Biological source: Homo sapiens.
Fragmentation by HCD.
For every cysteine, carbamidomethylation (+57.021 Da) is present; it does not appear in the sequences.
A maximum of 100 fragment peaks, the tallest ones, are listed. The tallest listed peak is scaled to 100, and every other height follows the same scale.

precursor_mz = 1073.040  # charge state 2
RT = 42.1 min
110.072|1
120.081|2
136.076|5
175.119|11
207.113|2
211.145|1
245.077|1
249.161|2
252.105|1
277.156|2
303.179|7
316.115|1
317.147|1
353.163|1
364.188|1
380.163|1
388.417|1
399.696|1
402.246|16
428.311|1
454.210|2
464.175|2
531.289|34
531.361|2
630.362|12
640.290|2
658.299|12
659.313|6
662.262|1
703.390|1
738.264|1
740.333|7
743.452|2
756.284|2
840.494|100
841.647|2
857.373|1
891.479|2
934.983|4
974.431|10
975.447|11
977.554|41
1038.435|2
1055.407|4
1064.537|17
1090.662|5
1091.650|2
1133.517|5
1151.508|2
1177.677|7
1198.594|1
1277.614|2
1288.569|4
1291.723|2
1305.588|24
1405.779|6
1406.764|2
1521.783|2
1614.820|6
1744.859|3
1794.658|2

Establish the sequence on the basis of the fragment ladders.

Precursor record: m/z 1073.040 | charge 2+ | neutral mass 2144.065 Da.

y series, read from the C-terminus, beginning at water plus a proton (19.018):
y1 175.119: +156.101 = R
y2 303.179: +128.060 = Q
y3 402.246: +99.067 = V
y4 531.289: +129.043 = E
y5 630.362: +99.073 = V
y6 743.452: +113.090 = L/I
y7 840.494: +97.042 = P
y8 977.554: +137.060 = H
y10 1177.677: +200.123 = perhaps L/I + S, or T + V (order unknown)
y11 1291.723: +114.046 = N
y12 1405.779: +114.056 = N
From the last y ion up to MH+: 739.29 = unidentified residues

b series, reading in from the N-terminus, initial value a proton (1.007):
b2 277.156: +276.149 = perhaps L/I + Y (order unknown)
b3 364.188: +87.032 = S
b(n) 740.333: +376.145 = unidentified residues
b(n) 1305.588: +565.255 = unidentified residues

Combined: [276.149 Da]S[376.145 Da]NN[200.123 Da]HPLVEVQR. These steps give only the mass of each gap. Mass does not tell L from I, so L stands for either.

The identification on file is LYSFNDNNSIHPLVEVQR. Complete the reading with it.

LY weighs 276.147, for the gap of 276.149.
FND weighs 376.138, for the gap of 376.145.
SI weighs 200.116, for the gap of 200.123.
Its calculated mass is 2144.065 Da, and the precursor gives 2144.065.

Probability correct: 0.99
Fragment annotation: immonium H 110.07, immonium F 120.08, immonium Y 136.08, y1 175.12, internal-PL 211.15, a2 249.16, b2 277.16, y2 303.18, b3 364.19, y3 402.25, y4 531.29, y5 630.36, y12++ 703.39, b6 740.33, y6 743.45, y7 840.49, y16++ 934.98, y8 977.55, b9-NH3 1038.44, p-NH3++ 1064.54, y9 1090.66, b10-NH3 1151.51, y10 1177.68, b11-NH3 1288.57, y11 1291.72, b11 1305.59, y12 1405.78, b14 1614.82